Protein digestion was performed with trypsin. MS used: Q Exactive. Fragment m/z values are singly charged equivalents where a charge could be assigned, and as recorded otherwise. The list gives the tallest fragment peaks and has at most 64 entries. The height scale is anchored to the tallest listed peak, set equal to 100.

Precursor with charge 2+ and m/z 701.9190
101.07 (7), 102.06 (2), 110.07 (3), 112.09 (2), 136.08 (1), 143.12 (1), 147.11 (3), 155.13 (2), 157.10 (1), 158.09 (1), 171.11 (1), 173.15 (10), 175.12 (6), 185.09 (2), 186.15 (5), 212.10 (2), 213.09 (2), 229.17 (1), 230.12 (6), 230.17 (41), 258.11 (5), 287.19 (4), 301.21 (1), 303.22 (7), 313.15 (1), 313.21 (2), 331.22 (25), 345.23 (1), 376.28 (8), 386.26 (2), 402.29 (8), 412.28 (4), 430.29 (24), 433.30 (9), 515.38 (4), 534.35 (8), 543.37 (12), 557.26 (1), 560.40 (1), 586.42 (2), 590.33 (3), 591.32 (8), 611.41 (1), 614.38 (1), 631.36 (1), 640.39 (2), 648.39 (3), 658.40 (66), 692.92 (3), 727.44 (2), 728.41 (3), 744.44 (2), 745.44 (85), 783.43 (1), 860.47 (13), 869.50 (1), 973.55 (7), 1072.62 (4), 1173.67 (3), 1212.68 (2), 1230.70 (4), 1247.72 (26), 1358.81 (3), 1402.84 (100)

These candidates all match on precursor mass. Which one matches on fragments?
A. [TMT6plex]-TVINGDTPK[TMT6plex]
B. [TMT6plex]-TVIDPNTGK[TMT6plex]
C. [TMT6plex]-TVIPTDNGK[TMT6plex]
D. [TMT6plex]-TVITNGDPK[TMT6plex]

[TMT6plex]-TVIDPNTGK[TMT6plex], choice B. b and y ions that find a matching peak: 7 for A, 13 for B, 8 for C and 7 for D.

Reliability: high
Peak annotations:
185.09 → int. DP-CO
212.10 → int. PN
213.09 → int. DP
230.17 → cleaved tag
303.22 → a1
313.15 → int. PNT
331.22 → b1
376.28 → y1
402.29 → a2
412.28 → b2-H2O
430.29 → b2
433.30 → y2
515.38 → a3
534.35 → y3
543.37 → b3
631.36 → y4-NH3
640.39 → b4-H2O
648.39 → y4
658.40 → b4
692.92 → precursor-H2O^2+
727.44 → y5-H2O
728.41 → y5-NH3
745.44 → y5
860.47 → y6
869.50 → b6
973.55 → y7
1072.62 → y8
1402.84 → precursor